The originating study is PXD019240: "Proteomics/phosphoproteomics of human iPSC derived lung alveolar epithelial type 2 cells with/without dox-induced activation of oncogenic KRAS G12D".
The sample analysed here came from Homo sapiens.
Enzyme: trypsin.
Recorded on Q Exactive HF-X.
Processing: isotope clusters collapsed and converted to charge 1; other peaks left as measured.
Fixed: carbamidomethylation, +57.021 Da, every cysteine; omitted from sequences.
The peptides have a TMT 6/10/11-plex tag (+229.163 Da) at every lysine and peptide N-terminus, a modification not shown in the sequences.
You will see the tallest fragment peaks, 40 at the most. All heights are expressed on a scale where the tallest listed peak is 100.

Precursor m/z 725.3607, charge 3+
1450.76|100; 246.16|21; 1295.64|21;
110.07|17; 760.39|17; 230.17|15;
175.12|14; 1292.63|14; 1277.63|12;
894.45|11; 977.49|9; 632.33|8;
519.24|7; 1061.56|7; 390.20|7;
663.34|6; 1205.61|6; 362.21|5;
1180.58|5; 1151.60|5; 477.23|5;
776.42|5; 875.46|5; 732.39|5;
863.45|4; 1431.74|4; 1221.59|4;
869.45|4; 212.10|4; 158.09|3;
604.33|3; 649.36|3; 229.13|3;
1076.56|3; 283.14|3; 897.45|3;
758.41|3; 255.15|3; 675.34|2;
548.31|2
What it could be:
- ECLQHPGGATPVCVYTR (90%)
Chemical formula: C90[13C]4H149N26[15N]O28S2
Theoretical neutral mass: 2173.0611 Da
Mass error: -0.4 ppm
Explained intensity: 39%
Cleavages seen: 7 of 16
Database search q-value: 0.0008
Protein match: Tether containing UBX domain for GLUT4 (ASPSCR1, Q9BZE9)
Explained peaks:
1450.76|100 (?); 246.16|21 (?); 1295.64|21 (?);
110.07|17 (immonium H); 760.39|17 (b4); 230.17|15 (whole tag);
175.12|14 (y1); 1292.63|14 (?); 1277.63|12 (y12);
894.45|11 (y7); 977.49|9 (y8-H2O); 632.33|8 (b3);
519.24|7 (b2); 1061.56|7 (?); 390.20|7 (y6-H2O(2+));
663.34|6 (?); 1205.61|6 (?); 362.21|5 (?);
1180.58|5 (y11); 1151.60|5 (?); 477.23|5 (?);
776.42|5 (?); 875.46|5 (?); 732.39|5 (a4);
863.45|4 (?); 1431.74|4 (?); 1221.59|4 (?);
869.45|4 (a5); 212.10|4 (PGG internal); 158.09|3 (y1-NH3);
604.33|3 (a3); 649.36|3 (?); 229.13|3 (?);
1076.56|3 (?); 283.14|3 (PGGA internal); 897.45|3 (b5);
758.41|3 (?); 255.15|3 (?); 675.34|2 (?);
548.31|2 (?)